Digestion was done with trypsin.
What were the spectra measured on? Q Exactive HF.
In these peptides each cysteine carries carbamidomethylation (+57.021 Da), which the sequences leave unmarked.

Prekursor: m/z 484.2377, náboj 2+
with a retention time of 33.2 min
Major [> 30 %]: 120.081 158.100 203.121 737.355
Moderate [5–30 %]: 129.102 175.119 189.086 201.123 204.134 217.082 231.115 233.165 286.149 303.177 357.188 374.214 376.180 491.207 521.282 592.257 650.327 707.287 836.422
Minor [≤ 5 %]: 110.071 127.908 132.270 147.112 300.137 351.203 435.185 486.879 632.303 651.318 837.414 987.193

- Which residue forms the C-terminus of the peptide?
  Arginine, written R.

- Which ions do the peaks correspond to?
  175.119 y1 +R; 303.177 y2 +Q; 374.214 y3 +A; 521.282 y4 +F; 650.327 y5 +E; 737.355 y6 +S; 836.422 y7 +V; 231.115 b2 +MV; 286.149 y2-NH3; 357.188 y3-NH3; 300.137 b3-H2O; 203.121 a2; 189.086 SE-CO internal; 217.082 SE internal; 435.185 SEFA internal; 120.081 imm(F)

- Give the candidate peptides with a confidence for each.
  {"MVSEFAQR": 0.99}